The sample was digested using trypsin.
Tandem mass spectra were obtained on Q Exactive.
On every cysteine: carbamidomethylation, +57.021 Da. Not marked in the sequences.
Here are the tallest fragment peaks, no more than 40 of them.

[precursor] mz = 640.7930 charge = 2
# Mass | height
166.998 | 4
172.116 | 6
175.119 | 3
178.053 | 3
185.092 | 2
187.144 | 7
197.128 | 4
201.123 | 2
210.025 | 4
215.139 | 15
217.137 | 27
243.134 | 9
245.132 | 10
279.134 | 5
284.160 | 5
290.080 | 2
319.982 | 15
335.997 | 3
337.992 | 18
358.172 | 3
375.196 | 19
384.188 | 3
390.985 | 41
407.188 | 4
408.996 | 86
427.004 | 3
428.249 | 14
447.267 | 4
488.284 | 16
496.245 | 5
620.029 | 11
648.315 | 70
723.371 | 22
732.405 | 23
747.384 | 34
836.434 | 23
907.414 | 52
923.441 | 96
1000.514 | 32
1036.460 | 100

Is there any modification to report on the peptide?
No.

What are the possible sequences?
MLECVCLGNGK 99%

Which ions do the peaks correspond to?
{"215.139": "int. LE-CO", "217.137": "a2", "243.134": "int. LE", "245.132": "b2", "290.080": "int. EC", "358.172": "y4-NH3", "375.196": "y4", "488.284": "y5", "648.315": "y6", "747.384": "y7", "907.414": "y8", "1036.460": "y9"}

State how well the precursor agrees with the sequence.
The calculated m/z comes out at 640.7934, for an error of -0.7 ppm.

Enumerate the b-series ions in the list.
b2.